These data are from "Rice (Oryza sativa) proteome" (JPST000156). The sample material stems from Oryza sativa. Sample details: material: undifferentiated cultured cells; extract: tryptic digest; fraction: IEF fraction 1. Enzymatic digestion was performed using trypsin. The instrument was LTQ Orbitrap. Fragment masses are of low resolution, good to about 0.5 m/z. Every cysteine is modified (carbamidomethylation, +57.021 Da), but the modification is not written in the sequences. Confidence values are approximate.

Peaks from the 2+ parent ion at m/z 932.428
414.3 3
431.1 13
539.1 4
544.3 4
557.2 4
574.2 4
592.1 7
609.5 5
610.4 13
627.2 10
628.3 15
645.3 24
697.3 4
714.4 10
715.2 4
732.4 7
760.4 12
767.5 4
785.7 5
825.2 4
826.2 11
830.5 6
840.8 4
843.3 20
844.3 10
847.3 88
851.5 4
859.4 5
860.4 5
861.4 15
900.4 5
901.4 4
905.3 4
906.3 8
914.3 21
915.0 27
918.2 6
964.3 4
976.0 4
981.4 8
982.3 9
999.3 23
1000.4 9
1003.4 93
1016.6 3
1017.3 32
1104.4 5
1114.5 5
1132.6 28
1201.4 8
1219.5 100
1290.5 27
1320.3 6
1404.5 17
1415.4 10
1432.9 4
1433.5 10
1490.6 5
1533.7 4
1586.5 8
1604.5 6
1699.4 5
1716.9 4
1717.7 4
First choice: GSGEENASEGVSDTLGNLK
How sure: confident, 99%
Elemental formula: C74H122N22O34 | Explained intensity: 76% | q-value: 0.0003 | Precursor neutral mass: 1862.841 Da | Stretches of unproven order: G1-S2, G3-E4
Annotated peaks:
414.3 3 y4-NH3
431.1 13 y4
539.1 4 ?
544.3 4 y5
557.2 4 b6-NH3
574.2 4 b6
592.1 7 ?
609.5 5 ?
610.4 13 y12++
627.2 10 b7-H2O or y6-H2O
628.3 15 y6-NH3 or b7-NH3
645.3 24 y6
697.3 4 ?
714.4 10 ?
715.2 4 ?
732.4 7 ?
760.4 12 y7
767.5 4 ?
785.7 5 ?
825.2 4 ?
826.2 11 ?
830.5 6 ?
840.8 4 ?
843.3 20 b9-H2O
844.3 10 b9-H2O iso1
847.3 88 y8
851.5 4 ?
859.4 5 ?
860.4 5 y17++
861.4 15 b9
900.4 5 ?
901.4 4 ?
905.3 4 ?
906.3 8 ?
914.3 21 ?
915.0 27 ?
918.2 6 b10
964.3 4 ?
976.0 4 ?
981.4 8 ?
982.3 9 ?
999.3 23 b11-H2O
1000.4 9 b11-H2O iso1
1003.4 93 y10
1016.6 3 ?
1017.3 32 b11
1104.4 5 b12
1114.5 5 y11-H2O
1132.6 28 y11
1201.4 8 ?
1219.5 100 y12
1290.5 27 y13
1320.3 6 b14
1404.5 17 y14
1415.4 10 b15-H2O
1432.9 4 ?
1433.5 10 b15
1490.6 5 b16
1533.7 4 y15
1586.5 8 b17-H2O
1604.5 6 b17
1699.4 5 ?
1716.9 4 ?
1717.7 4 b18